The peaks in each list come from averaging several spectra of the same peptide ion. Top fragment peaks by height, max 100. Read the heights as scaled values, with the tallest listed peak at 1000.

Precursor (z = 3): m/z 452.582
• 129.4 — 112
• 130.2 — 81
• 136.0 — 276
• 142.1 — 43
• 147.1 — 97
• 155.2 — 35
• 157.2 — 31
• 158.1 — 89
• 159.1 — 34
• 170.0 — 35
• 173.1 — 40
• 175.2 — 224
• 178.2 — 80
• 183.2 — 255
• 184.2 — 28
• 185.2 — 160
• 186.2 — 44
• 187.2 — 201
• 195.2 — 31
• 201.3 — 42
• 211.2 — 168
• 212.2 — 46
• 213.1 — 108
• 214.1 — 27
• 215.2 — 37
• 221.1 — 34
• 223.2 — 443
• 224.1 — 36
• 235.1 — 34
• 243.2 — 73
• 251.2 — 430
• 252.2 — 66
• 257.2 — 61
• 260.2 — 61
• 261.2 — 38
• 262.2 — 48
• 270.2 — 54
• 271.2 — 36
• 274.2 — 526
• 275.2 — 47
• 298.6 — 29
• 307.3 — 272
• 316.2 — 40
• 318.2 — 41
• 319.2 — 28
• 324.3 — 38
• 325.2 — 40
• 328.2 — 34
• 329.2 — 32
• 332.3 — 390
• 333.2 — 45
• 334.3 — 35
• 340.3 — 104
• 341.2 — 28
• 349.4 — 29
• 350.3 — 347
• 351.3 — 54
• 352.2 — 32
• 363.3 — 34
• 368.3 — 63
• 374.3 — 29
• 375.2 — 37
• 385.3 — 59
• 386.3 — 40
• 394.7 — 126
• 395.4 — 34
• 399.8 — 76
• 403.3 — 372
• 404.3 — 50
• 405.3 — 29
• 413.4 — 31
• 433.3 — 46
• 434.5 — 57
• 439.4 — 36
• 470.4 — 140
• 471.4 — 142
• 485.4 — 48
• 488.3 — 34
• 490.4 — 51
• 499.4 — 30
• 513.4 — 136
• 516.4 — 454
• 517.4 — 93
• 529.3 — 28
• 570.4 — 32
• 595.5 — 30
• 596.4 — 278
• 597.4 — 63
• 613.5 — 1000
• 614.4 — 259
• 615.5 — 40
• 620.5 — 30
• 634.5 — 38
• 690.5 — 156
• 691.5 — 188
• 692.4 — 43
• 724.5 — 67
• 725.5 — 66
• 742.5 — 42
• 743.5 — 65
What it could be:
#1 HIVYTEPLEVR [0.99]
Modifications: none | Chemical formula: C62H98N16O18 | Calculated mass: 1354.7245 Da | Matched intensity: 52% | Residues whose order the peaks leave open: H1-I2
Peak annotations:
- immonium Y, 136.0
- y1-NH3, 158.1
- y1, 175.2
- a2, 223.2
- b2, 251.2
- y2, 274.2
- y5++, 307.3
- b3-H2O, 332.3
- b3, 350.3
- b3 isotope, 351.3
- y3, 403.3
- y3 isotope, 404.3
- b4, 513.4
- y4, 516.4
- y4 isotope, 517.4
- y5-NH3 or b5-H2O, 596.4
- y5, 613.5
- y6, 742.5
- b6, 743.5

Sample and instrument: Species sampled: Zea mays. Dissociation method: HCD. Low-resolution MS/MS; allow 0.5 m/z on fragment masses.